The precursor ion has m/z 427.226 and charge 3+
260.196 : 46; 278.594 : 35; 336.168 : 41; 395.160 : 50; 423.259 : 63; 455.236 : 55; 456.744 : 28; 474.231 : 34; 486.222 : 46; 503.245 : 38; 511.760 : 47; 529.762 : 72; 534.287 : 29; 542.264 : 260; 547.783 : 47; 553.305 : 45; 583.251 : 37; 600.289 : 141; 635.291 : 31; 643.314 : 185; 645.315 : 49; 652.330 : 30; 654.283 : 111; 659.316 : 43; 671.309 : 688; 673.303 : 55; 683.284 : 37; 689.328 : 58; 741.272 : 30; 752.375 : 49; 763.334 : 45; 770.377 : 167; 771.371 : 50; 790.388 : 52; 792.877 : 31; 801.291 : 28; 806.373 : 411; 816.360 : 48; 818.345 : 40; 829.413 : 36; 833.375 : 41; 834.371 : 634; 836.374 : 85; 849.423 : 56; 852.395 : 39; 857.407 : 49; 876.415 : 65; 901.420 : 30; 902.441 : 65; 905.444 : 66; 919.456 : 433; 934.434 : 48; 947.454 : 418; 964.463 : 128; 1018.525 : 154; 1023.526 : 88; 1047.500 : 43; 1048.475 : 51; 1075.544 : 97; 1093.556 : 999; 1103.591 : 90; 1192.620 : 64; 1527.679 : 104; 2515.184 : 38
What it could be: {"SVANRAEEYLK": "firm, 99%"}
Mods: none
Elemental formula: C55H90N16O19
Calculated monoisotopic mass: 1278.6568 Da
Share of listed intensity explained: 21%
Bonds covered: 6 of 10
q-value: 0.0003
Measured neutral mass: 1278.656 Da
Fragment matches:
1093.56 → y9
1075.54 → y9-H2O
1192.62 → y10
423.26 → y3
752.38 → y6
857.41 → b8
511.76 → y8++
260.20 → y2
503.25 → y8-NH3++
829.41 → a8
534.29 → y4-H2O

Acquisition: Digestion: trypsin. Which instrument? timsTOF Pro.